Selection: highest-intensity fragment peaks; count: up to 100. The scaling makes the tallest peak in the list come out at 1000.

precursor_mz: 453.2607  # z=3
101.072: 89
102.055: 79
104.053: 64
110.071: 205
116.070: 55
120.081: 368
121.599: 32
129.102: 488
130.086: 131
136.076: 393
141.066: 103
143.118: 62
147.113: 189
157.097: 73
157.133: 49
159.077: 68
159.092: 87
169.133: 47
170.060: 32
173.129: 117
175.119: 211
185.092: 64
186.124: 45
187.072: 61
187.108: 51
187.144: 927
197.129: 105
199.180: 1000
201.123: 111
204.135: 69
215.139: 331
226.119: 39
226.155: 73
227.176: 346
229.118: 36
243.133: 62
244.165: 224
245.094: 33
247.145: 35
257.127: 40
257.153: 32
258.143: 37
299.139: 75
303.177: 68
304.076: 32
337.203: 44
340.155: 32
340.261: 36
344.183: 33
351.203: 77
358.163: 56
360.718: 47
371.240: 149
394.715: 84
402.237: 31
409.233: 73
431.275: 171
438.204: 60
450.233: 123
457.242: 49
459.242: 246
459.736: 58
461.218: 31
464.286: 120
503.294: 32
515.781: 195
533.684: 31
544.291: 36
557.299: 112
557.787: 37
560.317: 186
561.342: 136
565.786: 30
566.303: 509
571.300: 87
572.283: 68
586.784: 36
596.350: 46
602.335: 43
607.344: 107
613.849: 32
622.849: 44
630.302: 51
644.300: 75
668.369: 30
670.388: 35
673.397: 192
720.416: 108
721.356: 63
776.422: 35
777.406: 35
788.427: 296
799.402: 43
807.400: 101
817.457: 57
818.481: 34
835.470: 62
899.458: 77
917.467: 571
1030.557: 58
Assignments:
ion	m/z
y1+ +R	175.119
y2+ +Q	303.177
y3+ +K	431.275
y4+ +E	560.317
y5+ +I	673.397
y5++	337.203
y6+ +D	788.427
y6++	394.715
y7+ +E	917.467
y7++	459.242
y8+ +L	1030.557
y8++	515.781
y9++ +T	566.303
y10++ +I	622.849
b2+ +LI	227.176
y7-H2O+	899.458
y7-H2O++	450.233
y9-H2O++	557.299
y9-NH3++	557.787
y10-H2O++	613.849
a2+	199.180
int. TLE	344.183
int. LED	358.163
imm(Q)	101.072
imm(E)	102.055
Leading candidate: LITLEDIEKQR
Estimated confidence: very strong
PTMs: none; Elemental formula: C59H104N16O20; Theoretical neutral mass: 1356.7613 Da; Matched intensity: 40%; Bond coverage: 10 of 10; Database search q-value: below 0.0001; Protein match: Glycosyl transferase family 2 (SAMN05192540_2263, A0A1H4PGT7); Residues: 131-141; Residues the ladder does not order: none

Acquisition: Sample origin: Maribacter sp. MAR_2009_72. Sample conditions: strain: MAR_2009_72 (DSM 29384); material: cells; medium: HaHa_100V with 0.3 g/L casamino acids; treatment: galactose; dose: 2 g/L; time: harvest at OD600 0.25. Proteolysis: trypsin. Instrument = Q Exactive HF; fragmentation = HCD.